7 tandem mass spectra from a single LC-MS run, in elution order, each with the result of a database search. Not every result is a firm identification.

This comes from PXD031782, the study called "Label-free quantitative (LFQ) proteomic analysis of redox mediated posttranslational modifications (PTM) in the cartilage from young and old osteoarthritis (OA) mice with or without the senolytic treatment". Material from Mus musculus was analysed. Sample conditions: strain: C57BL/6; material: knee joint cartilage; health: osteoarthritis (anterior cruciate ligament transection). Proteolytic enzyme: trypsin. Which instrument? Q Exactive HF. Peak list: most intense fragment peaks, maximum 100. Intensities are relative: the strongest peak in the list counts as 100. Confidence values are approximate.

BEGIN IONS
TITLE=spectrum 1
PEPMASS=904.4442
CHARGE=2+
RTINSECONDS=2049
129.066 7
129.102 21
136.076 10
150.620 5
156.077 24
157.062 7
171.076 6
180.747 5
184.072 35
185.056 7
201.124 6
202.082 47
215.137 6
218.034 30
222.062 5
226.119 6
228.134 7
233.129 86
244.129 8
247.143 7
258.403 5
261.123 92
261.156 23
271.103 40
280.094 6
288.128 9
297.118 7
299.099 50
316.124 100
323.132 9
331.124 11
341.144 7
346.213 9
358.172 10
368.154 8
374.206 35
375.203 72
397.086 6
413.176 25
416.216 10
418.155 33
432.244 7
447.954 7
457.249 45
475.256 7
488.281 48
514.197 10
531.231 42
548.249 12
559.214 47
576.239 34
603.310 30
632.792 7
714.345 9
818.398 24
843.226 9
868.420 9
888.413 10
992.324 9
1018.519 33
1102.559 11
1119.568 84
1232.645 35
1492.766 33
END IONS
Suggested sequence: [Carbamidomethyl]-SGNPYITLSSQDINNK - 70%; alternatively anything else - 30%
Peak labels: y1-H2O = 129.102, imm. Y = 136.076, b2-H2O = 184.072, int(LS) = 201.124, b2 = 202.082, int(IT) = 215.137, int(IN) = 228.134, int(PY-CO) = 233.129, y2-NH3 = 244.129, int(PY) = 261.123, y2 = 261.156, a3 = 288.128, b3-NH3 = 299.099, b3 = 316.124, int(SQD) = 331.124, y3-NH3 = 358.172, int(PYI) = 374.206, y3 = 375.203, b4 = 413.176, int(LSSQ) = 416.216, int(SSQD) = 418.155, int(PYIT) = 475.256, y4 = 488.281, a5 = 548.249, b5-NH3 = 559.214, b5 = 576.239, y5 = 603.310, y6-NH3 = 714.345, y7 = 818.398, y8-NH3 = 888.413, y9 = 1018.519, y10 = 1119.568, y11 = 1232.645, y13 = 1492.766

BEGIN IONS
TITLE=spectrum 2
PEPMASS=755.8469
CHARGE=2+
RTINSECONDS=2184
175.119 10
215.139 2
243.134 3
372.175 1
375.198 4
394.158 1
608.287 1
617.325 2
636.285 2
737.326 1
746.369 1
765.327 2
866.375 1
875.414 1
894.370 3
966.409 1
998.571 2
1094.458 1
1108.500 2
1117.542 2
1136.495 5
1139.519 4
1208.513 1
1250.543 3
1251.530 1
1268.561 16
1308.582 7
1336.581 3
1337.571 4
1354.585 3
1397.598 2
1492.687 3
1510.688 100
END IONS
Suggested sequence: IEELEEEIEAER, carrying a sodium ion in place of a proton (+21.982 Da) at an undetermined site - 45%; alternatively IEELEEELEAER, carrying a sodium ion in place of a proton (+21.982 Da) at an undetermined site - 45%
I/L variants: identical fragment masses.
Peak labels (first sequence): y1 = 175.119, a2 = 215.139, b2 = 243.134, b3 = 372.175, y3 = 375.198, int(ELE[Cation:Na]) = 394.158, a5 = 608.287, y5 = 617.325, b5 = 636.285, y6 = 746.369, b6 = 765.327, a7 = 866.375, y7 = 875.414, b7 = 894.370, a9 = 1108.500, b9 = 1136.495, y9 = 1139.519, y10-H2O = 1250.543, y10-NH3 = 1251.530, y10 = 1268.561, a11 = 1308.582, b11 = 1336.581, y11 = 1397.598, prec = 1510.688

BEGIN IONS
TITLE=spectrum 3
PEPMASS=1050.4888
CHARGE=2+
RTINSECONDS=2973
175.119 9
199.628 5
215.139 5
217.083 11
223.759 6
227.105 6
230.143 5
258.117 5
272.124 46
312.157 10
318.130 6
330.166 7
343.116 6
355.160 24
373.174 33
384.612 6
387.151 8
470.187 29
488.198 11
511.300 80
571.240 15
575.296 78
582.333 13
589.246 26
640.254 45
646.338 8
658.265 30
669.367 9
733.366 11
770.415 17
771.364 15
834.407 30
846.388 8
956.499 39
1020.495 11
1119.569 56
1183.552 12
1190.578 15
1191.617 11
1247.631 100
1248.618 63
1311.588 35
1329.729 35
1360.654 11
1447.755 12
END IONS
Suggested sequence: [Carbamyl]-DITDTSIGAYWTSAP[Oxidation]GMVR - 70%; alternatively [Carbamyl]-DITDTSIGAYWTSAPGM[Oxidation]VR - 15%
The peaks do not settle the modification site.
From protein: Collagen alpha-1(XII) chain (Col12a1, Q60847)
Peak labels (first sequence): y1 = 175.119, b2 = 272.124, int(ITD-H2O) = 312.157, int(TDT) = 318.130, int(ITD) = 330.166, b3-H2O = 355.160, b3 = 373.174, b4-H2O = 470.187, b4 = 488.198, b5-H2O = 571.240, y5 = 575.296, b5 = 589.246, y6 = 646.338, b6-H2O = 658.265, y7 = 733.366, y8 = 834.407, b8 = 846.388, y9 = 1020.495, y10 = 1183.552

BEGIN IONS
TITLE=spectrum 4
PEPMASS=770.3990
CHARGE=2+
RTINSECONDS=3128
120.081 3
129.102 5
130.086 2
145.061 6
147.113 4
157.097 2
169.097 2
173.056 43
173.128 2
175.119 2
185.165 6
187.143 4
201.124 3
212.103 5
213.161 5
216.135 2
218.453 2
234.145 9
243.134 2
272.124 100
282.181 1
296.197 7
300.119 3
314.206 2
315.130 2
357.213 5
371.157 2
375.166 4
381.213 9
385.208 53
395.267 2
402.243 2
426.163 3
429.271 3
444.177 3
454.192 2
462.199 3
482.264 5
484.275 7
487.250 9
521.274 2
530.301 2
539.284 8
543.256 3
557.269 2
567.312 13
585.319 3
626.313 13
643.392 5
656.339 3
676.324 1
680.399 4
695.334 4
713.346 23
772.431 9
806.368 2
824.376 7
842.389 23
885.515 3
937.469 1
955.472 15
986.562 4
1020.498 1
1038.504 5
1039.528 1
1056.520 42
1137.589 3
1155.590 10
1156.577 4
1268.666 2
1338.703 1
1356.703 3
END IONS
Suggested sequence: [Carbamyl]-EVLVTIESSGTFSK - 90%
Formula: C67H110N16O25
From protein: Pregnancy zone protein (Pzp, Q61838)
Peak labels: imm. F = 120.081, y1-H2O = 129.102, y1-NH3 = 130.086, a1 = 145.061, y1 = 147.113, b1 = 173.056, int(VT-CO) = 173.128, int(VL-CO) = 185.165, int(VT) = 201.124, int(VL) = 213.161, y2-H2O = 216.135, y2 = 234.145, int(IE) = 243.134, b2 = 272.124, int(LVT-H2O) = 296.197, int(LVT) = 314.206, a3 = 357.213, y3 = 381.213, b3 = 385.208, y4 = 482.264, b4 = 484.275, y5-H2O = 521.274, y5 = 539.284, b5-H2O = 567.312, b5 = 585.319, y6 = 626.313, b6-H2O = 680.399, y7-H2O = 695.334, y7 = 713.346, y8-H2O = 824.376, y8 = 842.389, y9-H2O = 937.469, y9 = 955.472, y10-H2O = 1038.504, y10 = 1056.520, y11 = 1155.590, y12 = 1268.666

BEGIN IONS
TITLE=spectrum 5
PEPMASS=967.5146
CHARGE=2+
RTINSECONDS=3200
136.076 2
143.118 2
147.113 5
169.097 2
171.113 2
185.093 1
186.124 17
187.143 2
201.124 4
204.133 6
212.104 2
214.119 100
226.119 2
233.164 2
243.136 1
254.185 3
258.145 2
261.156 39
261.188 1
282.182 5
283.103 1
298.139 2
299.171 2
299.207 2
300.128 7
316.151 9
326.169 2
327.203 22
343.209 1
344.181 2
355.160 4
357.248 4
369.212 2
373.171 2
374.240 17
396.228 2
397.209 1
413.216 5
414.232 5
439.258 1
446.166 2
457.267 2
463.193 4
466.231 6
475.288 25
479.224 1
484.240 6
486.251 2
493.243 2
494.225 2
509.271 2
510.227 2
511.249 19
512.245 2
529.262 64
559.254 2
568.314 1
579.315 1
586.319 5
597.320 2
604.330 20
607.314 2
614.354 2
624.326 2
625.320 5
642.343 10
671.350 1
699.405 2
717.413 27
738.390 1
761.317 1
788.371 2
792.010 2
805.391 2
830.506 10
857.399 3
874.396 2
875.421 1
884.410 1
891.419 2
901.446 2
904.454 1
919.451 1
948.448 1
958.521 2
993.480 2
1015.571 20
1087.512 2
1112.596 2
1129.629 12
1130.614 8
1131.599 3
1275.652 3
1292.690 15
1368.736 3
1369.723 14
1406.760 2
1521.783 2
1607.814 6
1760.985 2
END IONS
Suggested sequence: [Carbamidomethyl]-VGLSDLYNGQILETIGGK - 70%; alternatively anything else - 30%
Peak labels: imm. Y = 136.076, int(GL-CO) = 143.118, y1 = 147.113, int(GL) = 171.113, a2 = 186.124, int(LS) = 201.124, y2 = 204.133, b2 = 214.119, int(LE) = 243.136, int(GLS) = 258.145, y3 = 261.156, int(LSD-H2O) = 298.139, int(GQI) = 299.171, a3 = 299.207, int(NGQ) = 300.128, int(LSD) = 316.151, int(LET-H2O) = 326.169, b3 = 327.203, int(LET) = 344.181, int(GLSD) = 373.171, y4 = 374.240, b4-H2O = 396.228, int(NGQI) = 413.216, b4 = 414.232, int(ILET) = 457.267, int(YNGQ) = 463.193, y5 = 475.288, b5-H2O = 511.249, b5 = 529.262, y6-H2O = 586.319, y6 = 604.330, a6 = 614.354, b6 = 642.343, y7-H2O = 699.405, y7 = 717.413, y8 = 830.506, b8-H2O = 901.446, b8 = 919.451, y10 = 1015.571, b10-NH3 = 1087.512, y11-NH3 = 1112.596, y11 = 1129.629, y12-NH3 = 1275.652, y12 = 1292.690, y15 = 1607.814

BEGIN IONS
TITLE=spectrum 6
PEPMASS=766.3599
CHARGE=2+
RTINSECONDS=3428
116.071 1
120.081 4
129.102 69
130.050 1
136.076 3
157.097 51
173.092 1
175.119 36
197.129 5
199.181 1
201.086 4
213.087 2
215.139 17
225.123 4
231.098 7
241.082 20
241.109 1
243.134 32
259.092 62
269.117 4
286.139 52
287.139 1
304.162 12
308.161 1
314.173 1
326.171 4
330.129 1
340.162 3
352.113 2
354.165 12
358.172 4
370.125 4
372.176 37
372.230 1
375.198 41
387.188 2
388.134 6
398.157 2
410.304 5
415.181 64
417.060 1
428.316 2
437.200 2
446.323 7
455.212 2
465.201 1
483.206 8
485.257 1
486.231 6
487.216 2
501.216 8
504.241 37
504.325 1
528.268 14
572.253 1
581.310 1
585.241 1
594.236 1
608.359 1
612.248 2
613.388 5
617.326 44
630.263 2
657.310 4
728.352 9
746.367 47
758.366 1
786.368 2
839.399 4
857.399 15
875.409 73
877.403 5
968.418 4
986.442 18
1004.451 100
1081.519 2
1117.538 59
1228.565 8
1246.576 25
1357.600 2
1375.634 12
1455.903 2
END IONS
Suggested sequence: [Carbamyl]-IEELEEEIEAER - 45%; alternatively [Carbamyl]-IEELEEELEAER - 45%
I/L variants: identical fragment masses.
Peak labels (first sequence): a1 = 129.102, b1 = 157.097, int(EA-CO) = 173.092, y1 = 175.119, int(EA) = 201.086, int(EL-CO) = 215.139, int(EL-H2O) = 225.123, int(EE-CO) = 231.098, int(EE-H2O) = 241.082, int(EL) = 243.134, int(EE) = 259.092, b2 = 286.139, y2-NH3 = 287.139, y2 = 304.162, int(IEA) = 314.173, int(EAE) = 330.129, int(EEL-H2O) = 354.165, y3-NH3 = 358.172, int(EEE-H2O) = 370.125, int(EEL) = 372.176, y3 = 375.198, a3 = 387.188, int(EEE) = 388.134, b3 = 415.181, y4-H2O = 486.231, y4-NH3 = 487.216, int(EELE) = 501.216, y4 = 504.241, b4 = 528.268, y5 = 617.326, b5 = 657.310, y6-H2O = 728.352, y6 = 746.367, y7-H2O = 857.399, y7 = 875.409, y8-H2O = 986.442, y8 = 1004.451, y9 = 1117.538, b10 = 1228.565, y10 = 1246.576, b11 = 1357.600, y11 = 1375.634

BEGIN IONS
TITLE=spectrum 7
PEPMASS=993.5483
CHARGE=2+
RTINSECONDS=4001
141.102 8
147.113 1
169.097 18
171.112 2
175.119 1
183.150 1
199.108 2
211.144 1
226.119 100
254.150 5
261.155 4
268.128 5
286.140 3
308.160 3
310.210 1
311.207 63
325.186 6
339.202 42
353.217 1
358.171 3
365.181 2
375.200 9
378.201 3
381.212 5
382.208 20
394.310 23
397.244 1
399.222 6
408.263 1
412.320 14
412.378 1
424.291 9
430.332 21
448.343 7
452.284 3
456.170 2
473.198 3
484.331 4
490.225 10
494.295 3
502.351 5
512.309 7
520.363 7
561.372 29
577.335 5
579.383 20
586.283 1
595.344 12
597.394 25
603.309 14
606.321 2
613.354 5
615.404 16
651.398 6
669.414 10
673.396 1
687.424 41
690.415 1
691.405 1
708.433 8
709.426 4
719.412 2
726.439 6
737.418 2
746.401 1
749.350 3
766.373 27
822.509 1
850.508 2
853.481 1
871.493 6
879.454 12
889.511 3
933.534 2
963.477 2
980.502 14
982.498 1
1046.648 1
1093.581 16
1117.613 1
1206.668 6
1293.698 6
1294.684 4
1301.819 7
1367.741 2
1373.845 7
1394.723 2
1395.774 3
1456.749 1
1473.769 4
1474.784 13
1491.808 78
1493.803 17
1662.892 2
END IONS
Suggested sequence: [Carbamyl]-LPAGLPTSLLTLYLDNNK - 90%
Formula: C90H148N22O28
From protein: Lumican (Lum, P51885)
Peak labels: y1 = 147.113, int(PAG) = 226.119, b2 = 254.150, y2 = 261.155, int(PTS-H2O) = 268.128, int(PTS) = 286.140, b3 = 325.186, int(PAGL) = 339.202, y3-NH3 = 358.171, y3 = 375.200, int(TLY) = 378.201, b4 = 382.208, int(LPTS) = 399.222, y4-NH3 = 473.198, y4 = 490.225, int(PTSLL) = 512.309, y5-NH3 = 586.283, y5 = 603.309, int(PTSLLT) = 613.354, y13^2 = 746.401, y6-NH3 = 749.350, y6 = 766.373, y7 = 879.454, y8-NH3 = 963.477, y8 = 980.502, y9 = 1093.581, y10 = 1206.668, y11 = 1293.698, y13-NH3 = 1474.784, y13 = 1491.808